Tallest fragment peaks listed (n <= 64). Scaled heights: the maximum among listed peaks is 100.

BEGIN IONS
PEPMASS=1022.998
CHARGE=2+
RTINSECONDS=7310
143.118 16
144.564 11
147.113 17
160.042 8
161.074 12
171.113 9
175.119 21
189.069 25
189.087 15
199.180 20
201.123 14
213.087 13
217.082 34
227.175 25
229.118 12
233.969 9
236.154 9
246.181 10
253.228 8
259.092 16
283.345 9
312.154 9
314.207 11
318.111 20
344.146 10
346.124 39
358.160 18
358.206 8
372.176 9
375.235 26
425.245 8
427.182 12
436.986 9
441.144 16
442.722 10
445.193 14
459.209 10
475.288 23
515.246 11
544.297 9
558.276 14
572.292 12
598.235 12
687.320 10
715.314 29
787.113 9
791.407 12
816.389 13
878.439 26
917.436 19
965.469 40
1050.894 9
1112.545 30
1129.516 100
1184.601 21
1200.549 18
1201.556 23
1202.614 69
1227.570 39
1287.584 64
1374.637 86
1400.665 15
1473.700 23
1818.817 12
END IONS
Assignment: LLSEEVFDFSSGQMTQVK
Chance of being right: 99%
Lower-ranked matches: -
Modified residues: none
Molecular formula: C90H141N21O31S
Share of listed intensity explained: 37%
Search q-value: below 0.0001
Protein match: Exportin-1 (xpo1a, A0A8C4DWC6)
Protein positions: 185-202
Protein's organism: Dicentrarchus labrax
Order taken from the database: G12-M14, T15-Q16
Annotated peaks: {"147.113": "y1", "199.180": "a2", "227.175": "b2", "246.181": "y2", "314.207": "b3", "346.124": "internal-SEE", "358.160": "internal-EEV", "445.193": "internal-SEEV", "459.209": "internal-LSEE", "475.288": "y4", "544.297": "a5", "572.292": "b5", "791.407": "y7", "878.439": "y8", "965.469": "y9", "1112.545": "y10", "1227.570": "y11", "1374.637": "y12", "1473.700": "y13", "1818.817": "y16"}

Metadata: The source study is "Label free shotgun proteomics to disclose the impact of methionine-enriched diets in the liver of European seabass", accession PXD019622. The biological source of the sample is Dicentrarchus labrax. The sample: material: liver; time: 85 days of feeding. Proteolytic enzyme: trypsin. Analysis was carried out on Q Exactive.